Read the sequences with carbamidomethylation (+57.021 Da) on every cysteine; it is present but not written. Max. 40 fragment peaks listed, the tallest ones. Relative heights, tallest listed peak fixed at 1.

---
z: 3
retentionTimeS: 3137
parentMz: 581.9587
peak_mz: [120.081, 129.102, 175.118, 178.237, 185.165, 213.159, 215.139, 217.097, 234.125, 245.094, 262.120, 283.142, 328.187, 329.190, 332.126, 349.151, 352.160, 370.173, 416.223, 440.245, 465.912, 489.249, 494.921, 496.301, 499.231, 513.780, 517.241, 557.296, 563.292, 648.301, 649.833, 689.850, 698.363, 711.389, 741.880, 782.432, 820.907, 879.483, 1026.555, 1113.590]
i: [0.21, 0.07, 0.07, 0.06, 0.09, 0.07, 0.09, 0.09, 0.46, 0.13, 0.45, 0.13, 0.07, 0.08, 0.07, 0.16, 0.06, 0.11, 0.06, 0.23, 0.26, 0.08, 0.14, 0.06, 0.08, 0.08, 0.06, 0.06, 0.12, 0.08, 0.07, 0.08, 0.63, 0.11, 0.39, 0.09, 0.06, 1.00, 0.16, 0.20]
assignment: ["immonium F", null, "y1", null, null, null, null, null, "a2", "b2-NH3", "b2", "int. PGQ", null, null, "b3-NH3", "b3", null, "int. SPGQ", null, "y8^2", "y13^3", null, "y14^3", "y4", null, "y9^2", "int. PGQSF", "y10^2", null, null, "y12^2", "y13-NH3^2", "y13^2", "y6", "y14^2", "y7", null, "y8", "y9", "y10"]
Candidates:
1. NFSPGQSFPASQAHLR, firm, 99%
Modified residues: none
Elemental formula: C77H114N24O23
Precursor mass error: +3.1 ppm
Backbone bonds with an ion: 10 of 15
Taxon: Bos taurus
Measured neutral mass: 1742.854 Da
Cleavage: one end was not made by the enzyme

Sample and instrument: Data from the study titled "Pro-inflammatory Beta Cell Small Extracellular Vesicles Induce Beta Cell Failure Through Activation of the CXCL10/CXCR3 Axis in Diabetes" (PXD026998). The sample material stems from Mus musculus. Experimental condition: strain: MIN6; material: small extracellular vesicles from beta cells; treatment: pro-inflammatory cytokines. Digestion was done with trypsin. How were the spectra acquired? On Orbitrap Fusion Lumos, using HCD.